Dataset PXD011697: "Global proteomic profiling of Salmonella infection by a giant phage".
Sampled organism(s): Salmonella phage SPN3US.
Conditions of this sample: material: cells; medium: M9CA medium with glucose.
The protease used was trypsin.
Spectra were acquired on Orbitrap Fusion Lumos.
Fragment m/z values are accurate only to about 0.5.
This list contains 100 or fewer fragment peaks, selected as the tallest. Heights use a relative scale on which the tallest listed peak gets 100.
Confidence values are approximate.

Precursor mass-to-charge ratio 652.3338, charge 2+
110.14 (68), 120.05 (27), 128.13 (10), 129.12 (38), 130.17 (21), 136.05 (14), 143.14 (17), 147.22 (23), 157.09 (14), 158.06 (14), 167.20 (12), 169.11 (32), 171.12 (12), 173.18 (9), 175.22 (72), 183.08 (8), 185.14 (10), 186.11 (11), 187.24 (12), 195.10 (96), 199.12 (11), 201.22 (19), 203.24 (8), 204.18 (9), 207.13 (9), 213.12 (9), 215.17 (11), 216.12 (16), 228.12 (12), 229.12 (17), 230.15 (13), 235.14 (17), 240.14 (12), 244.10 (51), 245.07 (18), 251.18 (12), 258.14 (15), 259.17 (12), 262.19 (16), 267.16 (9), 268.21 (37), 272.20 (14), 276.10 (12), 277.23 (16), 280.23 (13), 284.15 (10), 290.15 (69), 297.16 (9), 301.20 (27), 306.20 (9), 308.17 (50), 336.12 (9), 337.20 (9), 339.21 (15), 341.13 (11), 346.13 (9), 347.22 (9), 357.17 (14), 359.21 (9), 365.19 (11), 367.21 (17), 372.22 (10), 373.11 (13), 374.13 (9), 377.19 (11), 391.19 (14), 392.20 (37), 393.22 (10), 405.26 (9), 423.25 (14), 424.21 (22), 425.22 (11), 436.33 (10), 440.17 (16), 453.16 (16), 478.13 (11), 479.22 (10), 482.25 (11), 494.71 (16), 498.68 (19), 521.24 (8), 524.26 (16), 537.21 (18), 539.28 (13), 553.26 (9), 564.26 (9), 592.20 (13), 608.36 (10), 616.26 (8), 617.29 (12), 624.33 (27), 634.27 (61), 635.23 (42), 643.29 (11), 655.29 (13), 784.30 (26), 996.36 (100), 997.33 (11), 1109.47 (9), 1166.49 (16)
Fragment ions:
m/z 996.36: y8
m/z 195.10: b2
m/z 175.22: y1
m/z 290.15: b3-18
m/z 308.17: b3
m/z 784.30: y6
m/z 1166.49: y10
m/z 157.09: y1-18
m/z 280.23: a3
m/z 655.29: y5
m/z 167.20: a2
m/z 377.19: a4
m/z 643.29: p-18(2+)
m/z 997.33: y8+i
m/z 1109.47: y9
m/z 405.26: y3 or b4
m/z 306.20: y2
Best match: HGIPDEHIVMR
Conf.: secure, 99%
Elemental formula: C56H90N18O16S | Calculated monoisotopic mass: 1302.6503 Da | Error: +2.1 ppm | Intensity explained: 29% | Bonds covered: 7 of 10 | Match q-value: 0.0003 | Neutral mass: 1302.653 Da | Order not fixed by the main ion series: P4-D5, H7-V9